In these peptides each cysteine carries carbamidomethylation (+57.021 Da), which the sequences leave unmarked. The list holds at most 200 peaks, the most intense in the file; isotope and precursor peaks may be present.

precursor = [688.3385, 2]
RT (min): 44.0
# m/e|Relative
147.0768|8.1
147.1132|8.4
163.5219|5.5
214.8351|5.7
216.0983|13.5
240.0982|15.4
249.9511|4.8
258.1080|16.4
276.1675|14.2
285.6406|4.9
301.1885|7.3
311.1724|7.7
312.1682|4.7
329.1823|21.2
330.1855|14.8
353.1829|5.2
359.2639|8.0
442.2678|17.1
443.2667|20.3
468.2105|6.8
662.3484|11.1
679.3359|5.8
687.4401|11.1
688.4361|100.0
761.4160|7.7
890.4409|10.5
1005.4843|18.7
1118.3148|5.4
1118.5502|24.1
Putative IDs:
- EQLDEVEKETR [0.99]
PTMs: none | Calculated monoisotopic mass: 1374.6627 Da | Precursor mass error: -0.2 ppm | Cleavages seen: 6 of 10 | Taxon: Rattus norvegicus
What each peak is:
276.1675,y2
662.3484,y5
761.4160,y6
890.4409,y7
1005.4843,y8
1118.5502,y9
258.1080,b2
240.0982,b2-18
353.1829,b3-18
468.2105,b4-18
679.3359,p-18^2

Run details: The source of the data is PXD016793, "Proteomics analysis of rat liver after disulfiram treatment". Source organism: Rattus norvegicus. Experimental condition: strain: Sprague-Dawley; material: liver; treatment: disulfiram; dose: 100 mg/kg body weight; medium: standard diet; time: 12 weeks. Enzyme used for proteolysis: trypsin. MS2 spectra: HCD, acquired on Q Exactive.